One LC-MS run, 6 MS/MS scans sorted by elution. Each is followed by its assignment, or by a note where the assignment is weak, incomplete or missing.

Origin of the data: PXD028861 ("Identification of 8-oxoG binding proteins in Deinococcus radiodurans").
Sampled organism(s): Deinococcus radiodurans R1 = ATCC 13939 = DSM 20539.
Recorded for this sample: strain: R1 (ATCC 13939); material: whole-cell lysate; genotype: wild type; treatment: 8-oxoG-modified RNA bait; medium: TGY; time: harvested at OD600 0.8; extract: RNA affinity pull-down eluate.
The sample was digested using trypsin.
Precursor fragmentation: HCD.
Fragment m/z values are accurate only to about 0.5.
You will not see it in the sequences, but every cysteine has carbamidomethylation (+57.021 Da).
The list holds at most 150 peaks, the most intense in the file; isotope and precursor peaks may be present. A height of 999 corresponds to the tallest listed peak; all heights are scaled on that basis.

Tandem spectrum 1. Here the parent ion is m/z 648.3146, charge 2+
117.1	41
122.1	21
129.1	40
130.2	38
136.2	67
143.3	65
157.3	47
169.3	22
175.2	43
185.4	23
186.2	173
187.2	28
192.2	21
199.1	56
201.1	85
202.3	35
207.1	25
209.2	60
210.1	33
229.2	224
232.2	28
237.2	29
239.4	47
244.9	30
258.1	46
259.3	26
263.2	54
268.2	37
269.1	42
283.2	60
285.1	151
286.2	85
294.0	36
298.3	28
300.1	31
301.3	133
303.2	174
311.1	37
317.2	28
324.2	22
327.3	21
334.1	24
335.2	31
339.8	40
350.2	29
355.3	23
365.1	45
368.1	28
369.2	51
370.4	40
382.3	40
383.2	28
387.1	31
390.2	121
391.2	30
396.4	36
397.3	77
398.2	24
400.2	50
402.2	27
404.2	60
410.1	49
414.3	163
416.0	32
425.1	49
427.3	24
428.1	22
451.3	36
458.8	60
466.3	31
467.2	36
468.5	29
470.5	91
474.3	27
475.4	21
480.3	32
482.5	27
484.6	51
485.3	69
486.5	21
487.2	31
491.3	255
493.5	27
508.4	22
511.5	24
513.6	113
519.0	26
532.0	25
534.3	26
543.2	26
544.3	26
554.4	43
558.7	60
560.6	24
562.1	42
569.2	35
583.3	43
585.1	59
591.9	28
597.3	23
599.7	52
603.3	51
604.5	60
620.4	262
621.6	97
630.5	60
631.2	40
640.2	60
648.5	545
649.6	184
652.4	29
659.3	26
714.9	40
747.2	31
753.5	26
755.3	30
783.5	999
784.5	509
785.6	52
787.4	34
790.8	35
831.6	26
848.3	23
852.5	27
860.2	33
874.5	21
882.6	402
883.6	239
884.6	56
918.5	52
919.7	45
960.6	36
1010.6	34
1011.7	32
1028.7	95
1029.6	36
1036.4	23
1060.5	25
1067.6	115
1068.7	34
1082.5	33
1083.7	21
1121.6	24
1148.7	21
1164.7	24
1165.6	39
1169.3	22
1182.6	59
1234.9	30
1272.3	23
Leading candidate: LN[Deamidated]GQVYETSAGR (0.99)
Calculated mass: 1294.6153 Da
Cleavages seen: 11 of 11
Precursor neutral mass: 1294.615 Da
Peak labels: 136.2 = Imm-Y, 175.2 = y1+, 201.1 = a2+, 229.2 = b2+, 232.2 = y2+, 268.2 = b3-H2O+, 269.1 = b3-NH3+, 303.2 = y3+, 390.2 = y4+, 391.2 = y4+ iso1, 397.3 = b4-NH3+, 398.2 = b4-NH3+ iso1, 414.3 = b4+, 474.3 = y5-NH3+, 491.3 = y5+, 603.3 = y6-NH3+, 620.4 = y6+, 621.6 = y6+ iso1, 783.5 = y7+, 784.5 = y7+ iso1, 787.4 = b7-H2O+, 882.6 = y8+, 883.6 = y8+ iso1, 1010.6 = y9+, 1067.6 = y10+, 1068.7 = y10+ iso1, 1121.6 = b11+, 1165.6 = y11-NH3+, 1182.6 = y11+

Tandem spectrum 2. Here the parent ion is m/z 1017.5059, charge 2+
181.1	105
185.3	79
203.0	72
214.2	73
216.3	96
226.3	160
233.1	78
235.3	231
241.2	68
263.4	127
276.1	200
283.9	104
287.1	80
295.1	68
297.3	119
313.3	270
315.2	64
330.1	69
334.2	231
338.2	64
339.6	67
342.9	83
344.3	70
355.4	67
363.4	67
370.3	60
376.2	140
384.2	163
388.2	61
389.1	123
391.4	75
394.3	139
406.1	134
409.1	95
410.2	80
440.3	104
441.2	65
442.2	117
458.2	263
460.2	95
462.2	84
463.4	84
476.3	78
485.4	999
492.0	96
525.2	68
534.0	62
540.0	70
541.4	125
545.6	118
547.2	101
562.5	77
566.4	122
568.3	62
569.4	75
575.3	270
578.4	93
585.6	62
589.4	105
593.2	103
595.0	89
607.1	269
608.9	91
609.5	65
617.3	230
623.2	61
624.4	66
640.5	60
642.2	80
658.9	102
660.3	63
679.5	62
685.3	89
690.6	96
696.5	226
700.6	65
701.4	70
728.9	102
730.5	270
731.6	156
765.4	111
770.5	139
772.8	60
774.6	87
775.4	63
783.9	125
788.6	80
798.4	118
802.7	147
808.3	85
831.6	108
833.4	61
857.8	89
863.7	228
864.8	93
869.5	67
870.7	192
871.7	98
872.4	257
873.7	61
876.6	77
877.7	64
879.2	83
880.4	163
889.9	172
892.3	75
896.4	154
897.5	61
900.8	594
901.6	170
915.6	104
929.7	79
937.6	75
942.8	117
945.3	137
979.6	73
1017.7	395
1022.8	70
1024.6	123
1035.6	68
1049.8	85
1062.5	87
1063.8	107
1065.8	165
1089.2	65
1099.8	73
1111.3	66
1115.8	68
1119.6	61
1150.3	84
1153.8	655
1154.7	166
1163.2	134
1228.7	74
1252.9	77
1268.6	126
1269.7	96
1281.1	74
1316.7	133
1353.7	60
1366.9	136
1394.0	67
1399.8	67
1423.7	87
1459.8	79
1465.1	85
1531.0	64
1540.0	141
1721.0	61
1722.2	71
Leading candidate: IAQFM[Oxidation]SADPNATADVPQLK at M+1 (0.99)
Calculated mass: 2031.9935 Da
Cleavages seen: 8 of 18
Precursor neutral mass: 2032.997 Da (M+1 peak)
Peak labels: 185.3 = b2+, 295.1 = b3-H2O+, 313.3 = b3+, 370.3 = y3-H2O+, 388.2 = y3+, 460.2 = b4+, 485.4 = y4+, 566.4 = y5-H2O+, 589.4 = b5-H2O+, 765.4 = b7+, 770.5 = y7+, 880.4 = b8+, 1153.8 = y11+, 1154.7 = y11+ iso1, 1268.6 = y12+, 1269.7 = y12+ iso1, 1316.7 = b13-H2O+, 1721.0 = y16+

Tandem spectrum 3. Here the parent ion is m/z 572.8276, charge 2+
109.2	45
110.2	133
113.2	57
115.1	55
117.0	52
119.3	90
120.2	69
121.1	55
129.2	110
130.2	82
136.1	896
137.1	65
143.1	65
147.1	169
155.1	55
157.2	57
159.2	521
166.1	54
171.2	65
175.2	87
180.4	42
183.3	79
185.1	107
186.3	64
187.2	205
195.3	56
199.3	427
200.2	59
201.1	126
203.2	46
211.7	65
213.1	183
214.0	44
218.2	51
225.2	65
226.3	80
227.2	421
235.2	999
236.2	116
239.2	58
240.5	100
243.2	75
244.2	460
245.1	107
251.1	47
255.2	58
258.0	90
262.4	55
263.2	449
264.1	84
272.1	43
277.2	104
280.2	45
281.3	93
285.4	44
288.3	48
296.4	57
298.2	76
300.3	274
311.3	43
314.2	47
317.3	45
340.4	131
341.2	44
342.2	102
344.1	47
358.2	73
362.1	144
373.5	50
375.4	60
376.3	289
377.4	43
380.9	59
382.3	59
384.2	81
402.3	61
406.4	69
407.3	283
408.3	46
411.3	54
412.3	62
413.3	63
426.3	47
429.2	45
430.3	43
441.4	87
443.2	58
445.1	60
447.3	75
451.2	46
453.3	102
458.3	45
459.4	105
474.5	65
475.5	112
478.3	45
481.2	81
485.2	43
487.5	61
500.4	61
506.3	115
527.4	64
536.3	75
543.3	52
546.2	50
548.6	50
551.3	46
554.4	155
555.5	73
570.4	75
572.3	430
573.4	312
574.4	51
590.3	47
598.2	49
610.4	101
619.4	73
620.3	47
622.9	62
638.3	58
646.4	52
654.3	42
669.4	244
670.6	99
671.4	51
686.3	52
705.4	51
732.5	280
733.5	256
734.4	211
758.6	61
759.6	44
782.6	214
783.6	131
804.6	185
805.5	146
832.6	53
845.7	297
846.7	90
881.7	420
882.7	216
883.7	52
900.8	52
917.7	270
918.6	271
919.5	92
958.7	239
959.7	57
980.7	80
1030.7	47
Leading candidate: YVVLYVYPK at M+1 (0.99)
Calculated mass: 1142.6376 Da
Cleavages seen: 8 of 8
Precursor neutral mass: 1143.641 Da (M+1 peak)
Peak labels: 129.2 = y1-H2O+, 147.1 = y1+, 226.3 = y2-H2O+, 227.2 = y2-NH3+, 235.2 = a2+, 244.2 = y2+, 263.2 = b2+, 362.1 = b3+, 407.3 = y3+, 408.3 = y3+ iso1, 441.4 = y7++, 506.3 = y4+, 610.4 = a5+, 638.3 = b5+, 669.4 = y5+, 670.6 = y5+ iso1, 782.6 = y6+, 783.6 = y6+ iso1, 881.7 = y7+, 882.7 = y7+ iso1, 980.7 = y8+

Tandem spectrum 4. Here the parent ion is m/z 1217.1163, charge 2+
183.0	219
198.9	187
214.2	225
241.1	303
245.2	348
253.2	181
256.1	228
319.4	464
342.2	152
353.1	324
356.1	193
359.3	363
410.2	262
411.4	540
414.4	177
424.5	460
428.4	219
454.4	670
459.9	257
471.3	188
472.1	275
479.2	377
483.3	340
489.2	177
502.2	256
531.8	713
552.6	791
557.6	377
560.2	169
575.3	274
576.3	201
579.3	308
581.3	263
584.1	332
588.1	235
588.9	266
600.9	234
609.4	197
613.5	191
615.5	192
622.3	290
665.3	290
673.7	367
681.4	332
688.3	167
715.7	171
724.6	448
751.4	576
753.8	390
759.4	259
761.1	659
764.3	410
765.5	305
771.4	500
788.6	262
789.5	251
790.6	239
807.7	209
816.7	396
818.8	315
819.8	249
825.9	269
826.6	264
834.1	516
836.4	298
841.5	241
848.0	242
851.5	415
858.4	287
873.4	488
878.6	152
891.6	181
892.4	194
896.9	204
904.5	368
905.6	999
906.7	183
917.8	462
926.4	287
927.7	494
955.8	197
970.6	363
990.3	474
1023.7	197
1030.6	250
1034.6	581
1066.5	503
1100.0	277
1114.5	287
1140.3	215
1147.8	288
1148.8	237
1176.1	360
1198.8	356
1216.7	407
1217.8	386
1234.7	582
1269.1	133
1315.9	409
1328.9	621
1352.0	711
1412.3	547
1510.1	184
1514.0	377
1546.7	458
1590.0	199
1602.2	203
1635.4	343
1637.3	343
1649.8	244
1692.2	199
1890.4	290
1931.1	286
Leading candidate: AAIEAAGGTTELISLEPGEIQSM[Oxidation]K at M+1 (0.70) or another sequence or form (0.30)
Precursor neutral mass: 2432.218 Da (M+1 peak)
Peak labels: 256.1 = b3+, 428.4 = a5+, 613.5 = a8+, 622.3 = y5+, 751.4 = y6+, 896.9 = y16++, 905.6 = y8+, 906.7 = y8+ iso1, 1034.6 = y9+, 1147.8 = y10+, 1148.8 = y10+ iso1, 1198.8 = b13+, 1234.7 = y11+, 1590.0 = y14+

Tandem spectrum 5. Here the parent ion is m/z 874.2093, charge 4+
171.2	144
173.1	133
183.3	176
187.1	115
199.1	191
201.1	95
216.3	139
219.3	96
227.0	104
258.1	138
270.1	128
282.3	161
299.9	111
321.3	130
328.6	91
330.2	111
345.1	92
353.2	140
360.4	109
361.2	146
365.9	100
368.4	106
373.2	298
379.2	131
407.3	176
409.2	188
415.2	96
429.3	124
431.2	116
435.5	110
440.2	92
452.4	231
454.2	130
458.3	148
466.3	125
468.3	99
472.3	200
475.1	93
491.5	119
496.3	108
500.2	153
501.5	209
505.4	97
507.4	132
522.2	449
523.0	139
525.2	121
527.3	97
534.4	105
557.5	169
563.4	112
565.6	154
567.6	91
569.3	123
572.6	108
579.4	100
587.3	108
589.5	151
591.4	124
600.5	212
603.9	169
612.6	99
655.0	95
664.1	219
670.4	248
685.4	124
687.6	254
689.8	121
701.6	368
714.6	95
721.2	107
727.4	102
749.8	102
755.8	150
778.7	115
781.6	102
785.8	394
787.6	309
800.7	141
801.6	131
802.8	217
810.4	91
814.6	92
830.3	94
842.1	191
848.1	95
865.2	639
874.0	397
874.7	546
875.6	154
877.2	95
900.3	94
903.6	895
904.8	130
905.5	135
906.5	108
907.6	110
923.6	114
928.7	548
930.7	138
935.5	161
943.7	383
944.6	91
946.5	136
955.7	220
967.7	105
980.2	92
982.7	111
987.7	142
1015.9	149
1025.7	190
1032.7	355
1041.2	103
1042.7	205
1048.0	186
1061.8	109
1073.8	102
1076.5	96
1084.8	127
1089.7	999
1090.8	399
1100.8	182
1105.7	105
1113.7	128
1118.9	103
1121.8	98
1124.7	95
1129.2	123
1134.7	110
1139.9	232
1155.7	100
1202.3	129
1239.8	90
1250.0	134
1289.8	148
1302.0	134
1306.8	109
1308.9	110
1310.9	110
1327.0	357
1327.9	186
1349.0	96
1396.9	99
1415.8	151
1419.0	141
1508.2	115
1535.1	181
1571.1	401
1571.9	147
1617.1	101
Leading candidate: VFNAAGQM[Oxidation]THLSTPVPLPTTSPTSLNLTVQPTR at M+1 (0.90)
Calculated mass: 3491.8083 Da
Cleavages seen: 9 of 32
Precursor neutral mass: 3492.808 Da (M+1 peak)
Peak labels: 219.3 = a2+, 373.2 = y3+, 501.5 = y4+, 600.5 = y5+, 701.6 = y6+, 814.6 = y7+, 928.7 = y8+, 1073.8 = b10+, 1327.0 = y12+, 1327.9 = y12+ iso1, 1396.9 = b27++ or y13-NH3+, 1571.1 = b15+, 1571.9 = b15+ iso1

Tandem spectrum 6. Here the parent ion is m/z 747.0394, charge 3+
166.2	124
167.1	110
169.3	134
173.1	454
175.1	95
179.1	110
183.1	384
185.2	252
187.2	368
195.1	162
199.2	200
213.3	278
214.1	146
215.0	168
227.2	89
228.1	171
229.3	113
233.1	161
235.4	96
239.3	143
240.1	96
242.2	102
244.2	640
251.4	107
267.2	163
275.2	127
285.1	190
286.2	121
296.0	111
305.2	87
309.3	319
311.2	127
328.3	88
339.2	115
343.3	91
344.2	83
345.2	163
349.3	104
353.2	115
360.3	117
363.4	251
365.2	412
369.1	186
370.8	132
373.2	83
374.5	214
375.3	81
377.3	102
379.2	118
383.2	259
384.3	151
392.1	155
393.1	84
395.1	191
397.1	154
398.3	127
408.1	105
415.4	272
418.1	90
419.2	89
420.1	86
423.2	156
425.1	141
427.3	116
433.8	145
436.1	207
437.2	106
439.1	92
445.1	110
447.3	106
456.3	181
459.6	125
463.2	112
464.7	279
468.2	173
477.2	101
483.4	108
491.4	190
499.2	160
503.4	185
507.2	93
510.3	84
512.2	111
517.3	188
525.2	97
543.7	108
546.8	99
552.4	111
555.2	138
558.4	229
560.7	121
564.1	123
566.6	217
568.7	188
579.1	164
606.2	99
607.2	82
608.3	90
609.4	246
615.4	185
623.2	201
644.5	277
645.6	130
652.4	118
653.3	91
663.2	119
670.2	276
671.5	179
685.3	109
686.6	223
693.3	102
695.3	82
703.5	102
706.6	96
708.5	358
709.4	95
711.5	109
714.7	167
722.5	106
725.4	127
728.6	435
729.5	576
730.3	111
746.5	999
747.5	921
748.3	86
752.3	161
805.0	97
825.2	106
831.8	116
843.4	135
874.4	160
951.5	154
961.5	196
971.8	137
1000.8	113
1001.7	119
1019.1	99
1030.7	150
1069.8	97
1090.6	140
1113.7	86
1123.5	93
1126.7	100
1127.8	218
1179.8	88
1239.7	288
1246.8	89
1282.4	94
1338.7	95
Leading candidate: DGAFPLLADVITSDDPM[Oxidation]VAFK at M+1 (0.30) or another sequence or form (0.70)
Precursor neutral mass: 2238.096 Da (M+1 peak)
Peak labels: 173.1 = b2+, 244.2 = b3+, 365.2 = y3+, 447.3 = y4-NH3+, 564.1 = y10++, 670.2 = y12++, 708.5 = y6+, 709.4 = y6+ iso1, 1239.7 = y11+, 1338.7 = y12+